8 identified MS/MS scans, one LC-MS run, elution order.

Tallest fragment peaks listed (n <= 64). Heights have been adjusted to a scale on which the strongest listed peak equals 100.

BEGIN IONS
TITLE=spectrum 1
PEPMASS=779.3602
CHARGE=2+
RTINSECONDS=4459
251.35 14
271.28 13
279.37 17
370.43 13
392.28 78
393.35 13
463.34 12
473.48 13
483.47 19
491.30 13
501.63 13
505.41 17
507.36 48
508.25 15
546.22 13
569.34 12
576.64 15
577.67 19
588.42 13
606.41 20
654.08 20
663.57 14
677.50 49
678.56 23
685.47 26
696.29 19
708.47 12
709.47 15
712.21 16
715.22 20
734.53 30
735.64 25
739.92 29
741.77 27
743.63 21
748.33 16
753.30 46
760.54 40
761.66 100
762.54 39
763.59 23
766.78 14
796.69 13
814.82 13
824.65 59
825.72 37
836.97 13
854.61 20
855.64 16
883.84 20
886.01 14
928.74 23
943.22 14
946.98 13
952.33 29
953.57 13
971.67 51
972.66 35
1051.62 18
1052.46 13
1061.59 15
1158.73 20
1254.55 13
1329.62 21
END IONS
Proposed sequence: IDGDWFFAVADSSK
Estimated confidence: high
Competing matches: nothing close
Mass error: -5.7 ppm
Intensity explained: 30%
Neutral mass: 1556.706 Da
Marked peaks:
507.36  y5+
508.25  y5+ 13C
569.34  b5-H2O+
588.42  y6-H2O+
606.41  y6+
677.50  y7+
678.56  y7+ 13C
734.53  b6+
824.65  y8+
825.72  y8+ 13C
971.67  y9+
972.66  y9+ 13C
1051.62  b9+
1052.46  b9+ 13C
1329.62  y12+

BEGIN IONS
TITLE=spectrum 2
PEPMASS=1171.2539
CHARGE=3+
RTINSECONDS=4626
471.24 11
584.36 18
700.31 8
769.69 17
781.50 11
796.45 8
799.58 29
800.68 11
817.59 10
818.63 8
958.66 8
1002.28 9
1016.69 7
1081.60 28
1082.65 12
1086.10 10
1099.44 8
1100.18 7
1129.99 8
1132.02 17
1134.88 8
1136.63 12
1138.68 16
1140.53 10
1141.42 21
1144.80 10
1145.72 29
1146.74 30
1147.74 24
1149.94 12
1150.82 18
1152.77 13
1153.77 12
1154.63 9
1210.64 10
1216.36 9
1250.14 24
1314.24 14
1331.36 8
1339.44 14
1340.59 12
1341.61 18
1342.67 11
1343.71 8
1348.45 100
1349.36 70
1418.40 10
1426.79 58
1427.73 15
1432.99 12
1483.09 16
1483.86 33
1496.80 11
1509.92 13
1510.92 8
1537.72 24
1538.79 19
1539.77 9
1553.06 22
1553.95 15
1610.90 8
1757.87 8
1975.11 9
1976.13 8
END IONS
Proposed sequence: AYLTVLGVPEKPQISGFSSPVMEGDLM[+15.9949]QLTC[+57.0215]K
Estimated confidence: high
Competing matches: nothing close
Mass error: -1.4 ppm
Intensity explained: 35%
Neutral mass: 3510.740 Da
Marked peaks:
769.69  y13++
796.45  y6+
817.59  b8+
958.66  y17++
1002.28  y18++
1081.60  y9+
1082.65  y9+ 13C
1086.10  b21++
1210.64  y10+
1216.36  b23++
1341.61  y11+
1342.67  y11+ 13C
1348.45  y24++
1483.09  y27++
1509.92  b14+
1510.92  b14+ 13C
1537.72  y13+
1538.79  y13+ 13C
1553.06  b29++
1975.11  b19+
1976.13  b19+ 13C

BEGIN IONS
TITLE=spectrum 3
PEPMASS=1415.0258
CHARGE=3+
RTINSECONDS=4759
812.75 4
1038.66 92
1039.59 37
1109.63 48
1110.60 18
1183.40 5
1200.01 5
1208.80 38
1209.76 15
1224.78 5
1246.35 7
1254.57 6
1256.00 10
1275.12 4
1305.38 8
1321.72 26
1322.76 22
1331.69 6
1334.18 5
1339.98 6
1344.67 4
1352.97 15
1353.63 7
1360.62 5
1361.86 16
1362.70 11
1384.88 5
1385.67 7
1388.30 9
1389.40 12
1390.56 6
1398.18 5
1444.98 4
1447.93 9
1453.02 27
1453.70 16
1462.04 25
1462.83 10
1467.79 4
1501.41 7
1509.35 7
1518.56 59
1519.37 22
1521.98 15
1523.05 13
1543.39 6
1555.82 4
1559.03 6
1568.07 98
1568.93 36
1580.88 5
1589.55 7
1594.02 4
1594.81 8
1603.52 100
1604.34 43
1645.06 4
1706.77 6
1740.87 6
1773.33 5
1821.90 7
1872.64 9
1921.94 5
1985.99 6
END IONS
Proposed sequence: LEDEGGYFC[+57.0215]QLYTEDTHHQIATLTVLVAPENPVVEVR
Estimated confidence: high
Competing matches: nothing close
Mass error: -0.6 ppm
Intensity explained: 65%
Neutral mass: 4242.056 Da
Marked peaks:
1038.66  y9+
1039.59  y9+ 13C
1109.63  y10+
1110.60  y10+ 13C
1208.80  y11+
1209.76  y11+ 13C
1254.57  b21++
1305.38  b22++
1321.72  y12+
1322.76  y12+ 13C
1352.97  b23-H2O++
1361.86  b23++
1384.88  y25++
1453.02  b25-H2O++
1462.04  b25++
1509.35  b26-H2O++
1518.56  b26++
1521.98  y14+
1568.07  b27++
1603.52  b28++
1773.33  b31++
1921.94  b16+

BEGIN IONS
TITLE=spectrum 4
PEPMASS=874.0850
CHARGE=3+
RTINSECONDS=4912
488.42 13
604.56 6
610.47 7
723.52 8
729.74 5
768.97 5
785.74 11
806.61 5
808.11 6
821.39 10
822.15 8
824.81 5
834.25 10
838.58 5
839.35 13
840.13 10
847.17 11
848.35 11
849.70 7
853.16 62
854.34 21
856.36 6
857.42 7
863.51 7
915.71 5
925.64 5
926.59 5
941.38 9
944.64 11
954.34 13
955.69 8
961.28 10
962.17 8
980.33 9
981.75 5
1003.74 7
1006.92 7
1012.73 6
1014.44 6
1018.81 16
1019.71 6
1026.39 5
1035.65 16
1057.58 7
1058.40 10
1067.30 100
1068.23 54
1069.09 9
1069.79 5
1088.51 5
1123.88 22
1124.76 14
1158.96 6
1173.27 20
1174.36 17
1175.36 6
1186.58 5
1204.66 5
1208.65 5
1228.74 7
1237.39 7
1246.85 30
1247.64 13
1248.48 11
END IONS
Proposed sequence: KFVIPDFM[+15.9949]SFTSHIDELYESAK
Estimated confidence: high
Competing matches: nothing close
Mass error: -9.0 ppm
Intensity explained: 43%
Neutral mass: 2619.233 Da
Marked peaks:
488.42  b4+
821.39  y7-H2O+
834.25  b14++
839.35  y7+
954.34  y8+
955.69  b16++
961.28  y16++
1018.81  y17++
1067.30  y9+
1068.23  y9+ 13C
1123.88  y19++
1173.27  y20++
1186.58  y10-H2O+
1204.66  y10+
1246.85  y21++

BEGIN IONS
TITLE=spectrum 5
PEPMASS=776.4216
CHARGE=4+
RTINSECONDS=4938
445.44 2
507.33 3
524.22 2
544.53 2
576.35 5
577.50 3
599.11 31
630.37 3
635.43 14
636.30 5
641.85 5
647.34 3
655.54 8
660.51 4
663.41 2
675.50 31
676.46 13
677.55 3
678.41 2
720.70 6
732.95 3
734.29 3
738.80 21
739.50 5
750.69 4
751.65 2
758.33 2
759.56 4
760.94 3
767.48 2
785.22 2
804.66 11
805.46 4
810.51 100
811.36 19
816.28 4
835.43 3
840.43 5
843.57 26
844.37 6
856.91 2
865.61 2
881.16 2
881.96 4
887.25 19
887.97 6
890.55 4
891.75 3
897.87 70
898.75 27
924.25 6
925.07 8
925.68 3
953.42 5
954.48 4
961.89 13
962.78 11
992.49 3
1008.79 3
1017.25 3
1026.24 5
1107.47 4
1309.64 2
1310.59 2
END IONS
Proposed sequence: AFLLMVSQYQQPQENEVAVLLKPISEK
Estimated confidence: high
Competing matches: nothing close
Mass error: +3.3 ppm
Intensity explained: 61%
Neutral mass: 3101.657 Da
Marked peaks:
445.44  b4+
576.35  b5+
599.11  y11++ or y16+++
635.43  y17-H2O+++
675.50  b6+
676.46  b6+ 13C
738.80  y19+++
810.51  y21+++
843.57  y22+++
887.25  y23+++
890.55  b8+
891.75  b8+ 13C
897.87  y16++
961.89  y17++
1309.64  b11+
1310.59  b11+ 13C

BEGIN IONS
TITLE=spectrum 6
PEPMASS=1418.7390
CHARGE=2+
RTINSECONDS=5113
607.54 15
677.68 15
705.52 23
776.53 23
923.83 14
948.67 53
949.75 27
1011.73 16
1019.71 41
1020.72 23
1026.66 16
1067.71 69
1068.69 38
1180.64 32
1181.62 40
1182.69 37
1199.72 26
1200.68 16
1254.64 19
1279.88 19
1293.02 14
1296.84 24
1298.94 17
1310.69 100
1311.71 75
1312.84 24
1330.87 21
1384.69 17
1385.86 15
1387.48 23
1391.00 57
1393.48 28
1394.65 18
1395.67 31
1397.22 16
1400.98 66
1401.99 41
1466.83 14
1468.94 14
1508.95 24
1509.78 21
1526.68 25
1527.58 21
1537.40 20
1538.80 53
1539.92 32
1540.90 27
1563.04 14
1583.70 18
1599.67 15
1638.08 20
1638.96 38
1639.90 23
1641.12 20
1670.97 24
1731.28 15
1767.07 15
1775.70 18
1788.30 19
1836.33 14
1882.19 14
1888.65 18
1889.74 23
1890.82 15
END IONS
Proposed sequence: AAGTTVVEVEEIVDIGSFAPEDIHIPK
Estimated confidence: high
Competing matches: nothing close
Mass error: +3.3 ppm
Intensity explained: 39%
Neutral mass: 2835.463 Da
Marked peaks:
607.54  y5+
705.52  y6-NH3+
948.67  y8+
949.75  y8+ 13C
1019.71  y9+
1020.72  y9+ 13C
1181.62  b12-H2O+
1182.69  b12-H2O+ 13C
1199.72  b12+
1200.68  b12+ 13C
1298.94  b13+
1310.69  y12+
1311.71  y12+ 13C
1508.95  b15-H2O+
1509.78  b15-H2O+ 13C
1538.80  y14+
1539.92  y14+ 13C
1638.08  y15+
1670.97  b17+

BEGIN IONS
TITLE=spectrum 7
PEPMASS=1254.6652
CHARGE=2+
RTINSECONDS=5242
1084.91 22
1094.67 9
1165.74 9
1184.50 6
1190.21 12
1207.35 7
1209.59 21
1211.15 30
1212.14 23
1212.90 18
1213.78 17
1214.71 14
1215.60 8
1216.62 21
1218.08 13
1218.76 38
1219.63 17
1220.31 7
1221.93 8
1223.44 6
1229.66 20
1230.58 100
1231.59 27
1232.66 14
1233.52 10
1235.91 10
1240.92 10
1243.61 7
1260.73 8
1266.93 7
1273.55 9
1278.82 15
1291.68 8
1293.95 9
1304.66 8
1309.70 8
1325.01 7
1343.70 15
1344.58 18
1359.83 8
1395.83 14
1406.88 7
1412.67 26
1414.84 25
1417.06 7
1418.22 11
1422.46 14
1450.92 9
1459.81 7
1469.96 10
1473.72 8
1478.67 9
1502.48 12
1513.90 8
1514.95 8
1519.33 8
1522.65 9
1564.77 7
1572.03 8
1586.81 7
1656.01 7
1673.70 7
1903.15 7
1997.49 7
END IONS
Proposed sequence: GIGLPVAVQC[+57.0215]VALPWQEELC[+57.0215]LR
Estimated confidence: high
Competing matches: nothing close
Mass error: +5.2 ppm
Intensity explained: 30%
Neutral mass: 2507.316 Da
Marked peaks:
1084.91  y18++
1094.67  b11+
1165.74  b12+
1230.58  y9+
1231.59  y9+ 13C
1260.73  b13-H2O+
1278.82  b13+
1343.70  y10+
1414.84  y11+
1513.90  y12+
1514.95  y12+ 13C
1656.01  y13-H2O+
1673.70  y13+

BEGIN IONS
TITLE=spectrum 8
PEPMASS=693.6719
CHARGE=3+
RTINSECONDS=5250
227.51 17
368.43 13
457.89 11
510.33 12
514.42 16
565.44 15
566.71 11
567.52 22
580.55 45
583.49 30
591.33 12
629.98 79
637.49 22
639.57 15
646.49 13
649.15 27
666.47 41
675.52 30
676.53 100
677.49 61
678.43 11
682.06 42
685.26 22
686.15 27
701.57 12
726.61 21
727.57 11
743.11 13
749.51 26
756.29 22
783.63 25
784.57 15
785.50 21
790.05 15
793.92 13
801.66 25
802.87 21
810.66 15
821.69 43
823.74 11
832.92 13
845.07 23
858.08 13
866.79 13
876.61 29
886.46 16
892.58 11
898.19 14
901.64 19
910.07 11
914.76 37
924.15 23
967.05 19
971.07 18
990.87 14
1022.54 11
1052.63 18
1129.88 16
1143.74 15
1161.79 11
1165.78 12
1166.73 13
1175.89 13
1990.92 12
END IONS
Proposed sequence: YNSMVLIC[+57.0215]ALMGSESLYK
Estimated confidence: very high
Competing matches: nothing close
Mass error: +2.5 ppm
Intensity explained: 36%
Neutral mass: 2077.994 Da
Marked peaks:
457.89  y8++
510.33  y4+
514.42  y9++
567.52  a5+
583.49  b10++
629.98  y11++
639.57  y5+
649.15  b11++
726.61  y6+
727.57  y6+ 13C
743.11  y13++
783.63  y7+
784.57  y7+ 13C
785.50  b14++
821.69  b7+
858.08  y15++
876.61  b16-H2O++
901.64  y16++
914.76  y8+
967.05  b17++
1052.63  b9+
1165.78  b10+

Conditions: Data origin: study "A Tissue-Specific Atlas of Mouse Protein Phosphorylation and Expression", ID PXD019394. Organism(s): Mus musculus. Part of a tissue atlas of mouse protein expression and phosphorylation across nine tissues. These runs hold brain protein expression profiled by GeLC-MS, with 12 gel slices, and testis phosphoproteome profiled by SCX fractionation and IMAC enrichment, with 12 fractions each injected twice. Experimental condition: run type: fraction series; material: brain; extract: whole proteome, in-gel tryptic digest; fraction: 7. The peptides result from digestion with trypsin. MS/MS on LTQ Orbitrap, fragmentation by CID. Fragment m/z values are accurate only to about 0.5.